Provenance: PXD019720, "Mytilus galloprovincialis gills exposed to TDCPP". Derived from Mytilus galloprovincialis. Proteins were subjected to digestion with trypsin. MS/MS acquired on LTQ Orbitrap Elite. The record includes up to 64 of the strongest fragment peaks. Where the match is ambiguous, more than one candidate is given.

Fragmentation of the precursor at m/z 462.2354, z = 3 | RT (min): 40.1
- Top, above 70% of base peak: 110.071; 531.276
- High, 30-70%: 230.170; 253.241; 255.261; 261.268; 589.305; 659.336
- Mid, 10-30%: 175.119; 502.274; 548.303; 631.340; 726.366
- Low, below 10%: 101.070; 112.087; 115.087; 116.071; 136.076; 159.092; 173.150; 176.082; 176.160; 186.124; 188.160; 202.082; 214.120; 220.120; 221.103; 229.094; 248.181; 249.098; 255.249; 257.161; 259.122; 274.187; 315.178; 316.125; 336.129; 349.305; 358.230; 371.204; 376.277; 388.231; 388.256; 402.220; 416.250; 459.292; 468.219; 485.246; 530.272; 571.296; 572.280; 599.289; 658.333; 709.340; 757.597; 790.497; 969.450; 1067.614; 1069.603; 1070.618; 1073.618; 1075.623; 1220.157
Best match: [TMT6plex]-WDQHSNNVR - very high
Chemical formula: C56[13C]4H90N19[15N]O18 | Monoisotopic mass: 1383.6847 Da | Mass error: -0.2 ppm | Intensity explained: 63% | Bonds covered: 8 of 8 | Measured neutral mass: 1383.684 Da | Residues the ladder does not order: none
Labelled peaks: y1 (175.119); y2 (274.187); y3 (388.231); y4 (502.274); y5 (589.305); y6 (726.366); y8 (969.450); b1 (416.250); b2 (531.276); b3 (659.336); y2-NH3 (257.161); y3-NH3 (371.204); y4-NH3 (485.246); y5-H2O (571.296); y5-NH3 (572.280); y6-NH3 (709.340); a1 (388.256); a3 (631.340); NV-CO internal (186.124); SN internal (202.082); NV internal (214.120); NN internal (229.094); SNN internal (316.125); imm(Q) (101.070); imm(H) (110.071); imm(R-NH3) (112.087); imm(W) (159.092); intact tag (230.170)